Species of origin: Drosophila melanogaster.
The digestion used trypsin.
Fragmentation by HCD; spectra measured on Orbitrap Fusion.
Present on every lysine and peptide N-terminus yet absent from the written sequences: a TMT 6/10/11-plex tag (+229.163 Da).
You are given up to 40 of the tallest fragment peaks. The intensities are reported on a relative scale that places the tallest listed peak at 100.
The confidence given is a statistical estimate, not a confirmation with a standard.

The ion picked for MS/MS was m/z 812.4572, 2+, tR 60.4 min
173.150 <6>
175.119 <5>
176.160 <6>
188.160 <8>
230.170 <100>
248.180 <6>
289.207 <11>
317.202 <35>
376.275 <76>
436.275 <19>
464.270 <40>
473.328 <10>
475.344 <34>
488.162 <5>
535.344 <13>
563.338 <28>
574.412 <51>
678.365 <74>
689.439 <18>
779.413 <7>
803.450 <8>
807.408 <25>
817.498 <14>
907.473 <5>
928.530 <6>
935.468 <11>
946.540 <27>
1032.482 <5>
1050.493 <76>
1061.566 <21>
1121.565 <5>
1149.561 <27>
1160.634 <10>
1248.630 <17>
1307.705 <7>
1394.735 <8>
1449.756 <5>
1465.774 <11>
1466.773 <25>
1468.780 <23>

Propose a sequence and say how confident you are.
SFVDEQDVVK
Conf.: 99%

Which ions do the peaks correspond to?
whole tag 230.170, a1 289.207, b1 317.202, y1 376.275, a2 436.275, b2 464.270, y2 475.344, internal DEQD 488.162, a3 535.344, b3 563.338, y3 574.412, b4 678.365, y4 689.439, a5 779.413, precursor-H2O(2+) 803.450, b5 807.408, y5 817.498, a6 907.473, y6-H2O 928.530, b6 935.468, y6 946.540, b7-H2O 1032.482, b7 1050.493, y7 1061.566, a8 1121.565, b8 1149.561, y8 1160.634, b9 1248.630, y9 1307.705

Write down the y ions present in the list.
y1, y2, y3, y4, y5, y6, y7, y8 and y9.